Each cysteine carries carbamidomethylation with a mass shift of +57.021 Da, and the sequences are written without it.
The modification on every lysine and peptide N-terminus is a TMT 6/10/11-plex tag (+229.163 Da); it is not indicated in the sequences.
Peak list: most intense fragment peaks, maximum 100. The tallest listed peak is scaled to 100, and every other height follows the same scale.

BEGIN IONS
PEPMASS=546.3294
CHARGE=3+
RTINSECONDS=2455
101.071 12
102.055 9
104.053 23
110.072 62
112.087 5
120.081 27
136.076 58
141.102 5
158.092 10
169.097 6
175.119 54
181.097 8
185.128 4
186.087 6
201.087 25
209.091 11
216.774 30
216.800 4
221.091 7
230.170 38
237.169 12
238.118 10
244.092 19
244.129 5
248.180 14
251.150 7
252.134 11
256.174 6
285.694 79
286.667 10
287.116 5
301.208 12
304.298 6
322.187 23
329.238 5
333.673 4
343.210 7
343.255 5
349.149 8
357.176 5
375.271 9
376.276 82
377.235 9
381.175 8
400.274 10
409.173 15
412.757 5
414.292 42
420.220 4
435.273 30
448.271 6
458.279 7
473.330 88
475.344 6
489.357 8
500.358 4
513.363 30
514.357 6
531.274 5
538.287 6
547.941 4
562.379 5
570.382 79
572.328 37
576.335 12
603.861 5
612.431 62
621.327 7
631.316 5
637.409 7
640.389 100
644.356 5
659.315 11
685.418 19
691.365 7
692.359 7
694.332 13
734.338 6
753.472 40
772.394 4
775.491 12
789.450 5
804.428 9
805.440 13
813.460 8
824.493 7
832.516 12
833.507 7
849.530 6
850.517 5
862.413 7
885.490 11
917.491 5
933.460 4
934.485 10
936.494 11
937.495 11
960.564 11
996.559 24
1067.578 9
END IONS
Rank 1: ALPELAGDAPPK - 99%
PTMs: only the fixed ones
Elemental formula: C69[13C]8H127N15[15N]2O21
Theoretical neutral mass: 1635.9602 Da
Error: +3.8 ppm
Share of listed intensity explained: 39%
Cleavages seen: 9 of 11
Neutral mass: 1635.966 Da
Order not fixed by the main ion series: P3-E4, G7-D8
Labelled peaks:
immonium E	102.06
whole tag	230.17
y2^2	237.17
internal AGD	244.09
y3^2	285.69
b1	301.21
internal LAGD	357.18
y1	376.28
internal DAPP	381.18
b2	414.29
y2	473.33
y3	570.38
b4	640.39
b5	753.47
y6	813.46
b8	996.56

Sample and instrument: The sample is from Rattus norvegicus. Adenohypophysis lysed in 8 M urea, reduced, alkylated, trypsin digested, TMT labelled, high-pH reverse-phase fractionated, IMAC phosphopeptide enrichment; EASY-nLC 1200 nanoLC coupled to Q Exactive HF-X, DDA, MaxQuant. Sample details: material: adenohypophysis; multiplexed conditions: negative control and GnRH (gonadorelin) treated. Digestion enzyme: trypsin. Fragmented by HCD.